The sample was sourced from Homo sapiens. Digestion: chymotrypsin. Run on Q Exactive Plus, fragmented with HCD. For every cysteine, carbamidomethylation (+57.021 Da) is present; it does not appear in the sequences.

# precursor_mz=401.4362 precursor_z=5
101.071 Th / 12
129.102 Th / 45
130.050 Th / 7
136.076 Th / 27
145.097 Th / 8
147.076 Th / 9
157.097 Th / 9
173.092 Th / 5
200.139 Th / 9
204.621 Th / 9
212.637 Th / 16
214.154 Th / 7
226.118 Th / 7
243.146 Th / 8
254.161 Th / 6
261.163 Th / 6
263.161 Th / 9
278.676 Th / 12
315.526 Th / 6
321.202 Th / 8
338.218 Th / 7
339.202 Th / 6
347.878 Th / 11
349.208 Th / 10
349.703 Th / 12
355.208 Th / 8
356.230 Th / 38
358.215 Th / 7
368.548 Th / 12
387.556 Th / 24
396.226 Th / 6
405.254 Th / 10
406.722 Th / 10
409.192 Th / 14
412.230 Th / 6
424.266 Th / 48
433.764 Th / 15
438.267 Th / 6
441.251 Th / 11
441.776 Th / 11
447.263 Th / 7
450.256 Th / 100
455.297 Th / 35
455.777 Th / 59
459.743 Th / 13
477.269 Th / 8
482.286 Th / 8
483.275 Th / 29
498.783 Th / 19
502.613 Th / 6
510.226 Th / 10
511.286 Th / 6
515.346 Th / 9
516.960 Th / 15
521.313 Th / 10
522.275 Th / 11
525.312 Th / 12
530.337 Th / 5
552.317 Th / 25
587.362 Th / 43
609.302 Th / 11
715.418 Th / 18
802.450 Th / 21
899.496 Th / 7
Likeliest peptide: KNIVTPRTPPPSQGKGRGL
Chance of being right: 99%
Modifications: none | Calculated mass: 2002.1436 Da | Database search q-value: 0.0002 | Source protein: Myelin basic protein (MBP, P02686) | Organism: Homo sapiens
Identified fragments:
  530.337 y5
  587.362 y6
  715.418 y7
  358.215 y7(2+)
  802.450 y8
  899.496 y9
  450.256 y9(2+)
  498.783 y10(2+)
  483.275 y14(3+)
  516.960 y15(3+)
  243.146 b2
  356.230 b3
  455.297 b4
  278.676 b5(2+)
  405.254 b7(2+)
  455.777 b8(2+)
  349.703 y7-17(2+)
  441.251 y9-18(2+)
  226.118 b2-17
  338.218 b3-18
  339.202 b3-17
  438.267 b4-17
  447.263 b8-17(2+)
  254.161 internal-PR
  355.208 internal-TPR
  101.071 immonium Q